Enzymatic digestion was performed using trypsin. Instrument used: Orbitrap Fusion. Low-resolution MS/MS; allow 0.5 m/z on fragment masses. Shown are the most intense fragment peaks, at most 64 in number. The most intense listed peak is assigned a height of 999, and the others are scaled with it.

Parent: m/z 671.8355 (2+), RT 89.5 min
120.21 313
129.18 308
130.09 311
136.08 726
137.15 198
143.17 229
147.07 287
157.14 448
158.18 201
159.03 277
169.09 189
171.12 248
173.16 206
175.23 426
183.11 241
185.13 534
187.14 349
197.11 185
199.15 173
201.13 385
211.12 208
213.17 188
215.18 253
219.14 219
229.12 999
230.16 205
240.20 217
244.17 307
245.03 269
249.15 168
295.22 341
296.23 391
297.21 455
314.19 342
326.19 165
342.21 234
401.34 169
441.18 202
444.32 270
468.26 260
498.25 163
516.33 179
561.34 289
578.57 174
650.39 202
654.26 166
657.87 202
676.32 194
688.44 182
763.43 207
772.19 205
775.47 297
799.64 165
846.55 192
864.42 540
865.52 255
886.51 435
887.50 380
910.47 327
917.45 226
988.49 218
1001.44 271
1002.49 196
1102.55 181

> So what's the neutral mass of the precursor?
(m/z − 1.00728) × 2 = 1341.656 Da.

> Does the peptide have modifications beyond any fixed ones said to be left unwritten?
None to report.

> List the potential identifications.
GNGIDPLDWVEK
Confidence in the match: 99%

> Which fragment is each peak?
mz,ion
229.12,b3
886.51,y7
201.13,a3
314.19,a4
129.18,y1-H2O
561.34,y4
147.07,y1
159.03,Imm-W
1001.44,y8
342.21,b4
211.12,b3-H2O
650.39,b7-NH3
1002.49,y8 iso1
676.32,y5

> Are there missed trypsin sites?
It has none.

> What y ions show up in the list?
y1, y4, y5, y7 and y8.

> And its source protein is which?
Valine--tRNA ligase (valS, I7G5N8), residues 546 to 557.